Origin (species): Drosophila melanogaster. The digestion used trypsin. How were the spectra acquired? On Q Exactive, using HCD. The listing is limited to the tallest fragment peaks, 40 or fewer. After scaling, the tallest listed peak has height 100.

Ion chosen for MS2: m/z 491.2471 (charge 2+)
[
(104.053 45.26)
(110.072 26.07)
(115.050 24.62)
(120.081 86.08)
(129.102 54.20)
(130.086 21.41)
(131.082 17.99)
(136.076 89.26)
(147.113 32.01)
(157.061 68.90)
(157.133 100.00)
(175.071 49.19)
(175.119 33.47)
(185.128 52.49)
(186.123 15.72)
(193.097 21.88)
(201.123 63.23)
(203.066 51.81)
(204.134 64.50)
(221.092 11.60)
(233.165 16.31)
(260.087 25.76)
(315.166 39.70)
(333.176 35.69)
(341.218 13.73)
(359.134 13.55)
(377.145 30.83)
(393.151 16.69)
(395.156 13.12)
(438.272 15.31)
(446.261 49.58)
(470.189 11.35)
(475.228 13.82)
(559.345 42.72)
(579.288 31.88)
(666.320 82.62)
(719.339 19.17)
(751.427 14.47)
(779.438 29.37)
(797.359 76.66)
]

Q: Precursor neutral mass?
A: 980.480 Da, found by subtracting 1.00728 from the m/z and multiplying the difference by 2.

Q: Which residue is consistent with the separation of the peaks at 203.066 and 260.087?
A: The gap equals 57.021 and corresponds to glycine (G), which has a residue mass of 57.021.

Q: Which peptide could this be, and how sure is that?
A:
1) SDGYILEGK (0.99)

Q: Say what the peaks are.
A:
m/z 147.113: y1
m/z 204.134: y2
m/z 333.176: y3
m/z 446.261: y4
m/z 559.345: y5
m/z 203.066: b2
m/z 260.087: b3
m/z 129.102: y1-H2O
m/z 130.086: y1-NH3
m/z 186.123: y2-H2O
m/z 315.166: y3-H2O
m/z 175.071: a2
m/z 136.076: Y immonium

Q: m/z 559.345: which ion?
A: mz=559.345; ion=y5; description=the last 5 residues (ILEGK), charge 1+

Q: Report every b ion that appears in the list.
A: b2 and b3.

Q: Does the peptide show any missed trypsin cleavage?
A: Missed sites: 0.